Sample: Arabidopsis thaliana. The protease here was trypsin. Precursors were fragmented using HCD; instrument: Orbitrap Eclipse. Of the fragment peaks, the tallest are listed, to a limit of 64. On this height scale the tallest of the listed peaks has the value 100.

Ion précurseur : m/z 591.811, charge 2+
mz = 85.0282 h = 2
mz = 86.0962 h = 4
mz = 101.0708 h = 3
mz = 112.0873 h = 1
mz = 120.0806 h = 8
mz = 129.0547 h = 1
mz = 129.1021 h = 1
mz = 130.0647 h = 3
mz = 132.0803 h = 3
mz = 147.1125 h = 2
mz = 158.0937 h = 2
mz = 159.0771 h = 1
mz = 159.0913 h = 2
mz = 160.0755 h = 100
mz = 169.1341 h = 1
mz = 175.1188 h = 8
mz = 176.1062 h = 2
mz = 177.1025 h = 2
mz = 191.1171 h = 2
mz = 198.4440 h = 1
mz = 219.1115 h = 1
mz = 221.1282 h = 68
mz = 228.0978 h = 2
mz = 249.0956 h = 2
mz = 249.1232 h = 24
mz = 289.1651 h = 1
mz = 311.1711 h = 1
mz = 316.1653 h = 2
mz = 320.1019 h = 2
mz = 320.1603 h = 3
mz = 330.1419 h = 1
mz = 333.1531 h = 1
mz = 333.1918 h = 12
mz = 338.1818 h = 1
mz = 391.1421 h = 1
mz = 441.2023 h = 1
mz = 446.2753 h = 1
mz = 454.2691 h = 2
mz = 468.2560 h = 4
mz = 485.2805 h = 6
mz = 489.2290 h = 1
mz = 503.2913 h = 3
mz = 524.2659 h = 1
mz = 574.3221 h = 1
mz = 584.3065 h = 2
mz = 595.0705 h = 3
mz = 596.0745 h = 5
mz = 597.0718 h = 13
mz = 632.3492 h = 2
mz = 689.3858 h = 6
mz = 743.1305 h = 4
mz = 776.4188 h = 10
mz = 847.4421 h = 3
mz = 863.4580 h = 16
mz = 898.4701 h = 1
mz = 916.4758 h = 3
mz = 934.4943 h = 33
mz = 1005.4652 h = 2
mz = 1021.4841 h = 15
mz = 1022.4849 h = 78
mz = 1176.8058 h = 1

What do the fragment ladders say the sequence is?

From precursor m/z 591.811 and charge 2+, the neutral mass comes to 1181.607 Da.

y series (read from the C-terminus; start 19.018, water plus a proton):
y1 147.1125: +128.0947 = K
y2 333.1918: +186.0793 = W
y3 446.2753: +113.0835 = L/I
y4 503.2913: +57.0160 = G
y ion 689.3858: +186.0945 = a gap that could be W, or S + V
y ion 776.4188: +87.0330 = S
y ion 863.4580: +87.0392 = S
y ion 934.4943: +71.0363 = A
Step from the final y ion to the whole peptide (MH+): 248.12 = a gap that could be F + T

b ladder, starting at 1.007 for a proton, read from the N-terminus:
b2 249.1232: +248.1159 = a gap that could be F + T
b3 320.1603: +71.0371 = A

These steps get as far as [gap 248.1159]ASS[gap 186.0945]GLWK, leaving the gaps open. I and L are not distinguished.

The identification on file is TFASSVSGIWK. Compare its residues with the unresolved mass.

The gap of 248.1159 is TF, calculated 248.116.
The gap of 186.0945 is VS, calculated 186.100.
Its calculated mass is 1181.608 Da, and the precursor gives 1181.607.

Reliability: high, 99%
What each peak is:
86.0962  imm(L/I)
120.0806  imm(F)
129.1021  y_1-18
147.1125  y_1
159.0913  imm(W)
221.1282  a_2
249.1232  b_2
316.1653  y_2-17
320.1603  b_3
333.1918  y_2
446.2753  y_3
503.2913  y_4
689.3858  y_6
776.4188  y_7
863.4580  y_8
916.4758  y_9-18
934.4943  y_9